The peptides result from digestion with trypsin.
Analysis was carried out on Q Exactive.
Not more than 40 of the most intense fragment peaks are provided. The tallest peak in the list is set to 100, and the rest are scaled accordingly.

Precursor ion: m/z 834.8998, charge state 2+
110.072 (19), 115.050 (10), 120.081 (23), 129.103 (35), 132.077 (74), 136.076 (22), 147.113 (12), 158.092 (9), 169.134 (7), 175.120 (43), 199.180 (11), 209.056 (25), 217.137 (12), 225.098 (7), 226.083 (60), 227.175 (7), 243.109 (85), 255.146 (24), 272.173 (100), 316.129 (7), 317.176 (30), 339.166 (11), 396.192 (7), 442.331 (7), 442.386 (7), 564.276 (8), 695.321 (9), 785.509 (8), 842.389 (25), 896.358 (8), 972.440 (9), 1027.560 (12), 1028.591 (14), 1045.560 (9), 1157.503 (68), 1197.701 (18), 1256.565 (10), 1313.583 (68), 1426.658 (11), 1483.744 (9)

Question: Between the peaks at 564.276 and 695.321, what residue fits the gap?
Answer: A residue mass of 131.040, that of methionine (M), matches the observed gap of 131.045.

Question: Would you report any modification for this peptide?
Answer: None to report.

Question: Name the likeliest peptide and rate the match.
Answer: NQIGVWEFMYEPR
Chance of being right: 0.99
Could also be: none close

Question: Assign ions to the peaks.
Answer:
120.081 → imm. F
136.076 → imm. Y
158.092 → y1-NH3
175.120 → y1
225.098 → b2-H2O
226.083 → b2-NH3
243.109 → b2
255.146 → y2-NH3
272.173 → y2
316.129 → internal-WE
339.166 → b3-NH3
396.192 → b4-NH3
564.276 → y4
695.321 → y5
842.389 → y6
1157.503 → y8
1256.565 → y9
1313.583 → y10
1426.658 → y11